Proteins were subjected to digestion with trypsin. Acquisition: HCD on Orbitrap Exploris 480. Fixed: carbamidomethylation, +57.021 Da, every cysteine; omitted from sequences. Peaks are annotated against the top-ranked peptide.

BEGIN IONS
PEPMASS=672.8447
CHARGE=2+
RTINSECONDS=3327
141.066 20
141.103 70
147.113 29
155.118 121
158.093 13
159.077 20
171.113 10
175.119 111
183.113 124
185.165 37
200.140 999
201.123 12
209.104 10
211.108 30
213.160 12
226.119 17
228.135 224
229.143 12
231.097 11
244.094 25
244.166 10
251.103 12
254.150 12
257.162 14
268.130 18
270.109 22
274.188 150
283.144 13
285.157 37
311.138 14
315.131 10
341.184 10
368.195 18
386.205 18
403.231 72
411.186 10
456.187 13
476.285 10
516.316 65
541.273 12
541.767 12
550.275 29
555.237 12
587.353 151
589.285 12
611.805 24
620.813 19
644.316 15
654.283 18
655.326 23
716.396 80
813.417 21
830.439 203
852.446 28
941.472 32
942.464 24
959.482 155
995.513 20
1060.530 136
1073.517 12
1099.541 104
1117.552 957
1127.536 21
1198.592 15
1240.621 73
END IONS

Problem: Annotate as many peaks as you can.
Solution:
200.14: a2
1117.55: y10
228.14: b2
830.44: y7
959.48: y8
587.35: y5
274.19: y2
1060.53: y9
175.12: y1
1099.54: y10-H2O
716.40: y6
403.23: y3
516.32: y4
285.16: b3
941.47: y8-H2O
211.11: b2-NH3
550.28: y10-H2O++
244.09: int EN
942.46: b9
813.42: y7-NH3
159.08: int GT
141.07: int GT-H2O
268.13: b3-NH3
386.21: b4
368.20: b4-H2O
257.16: a3
158.09: y1-NH3
231.10: int TE
315.13: int NEA
171.11: int IG

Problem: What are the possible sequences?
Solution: NIGTENEALEVR, confident, 99%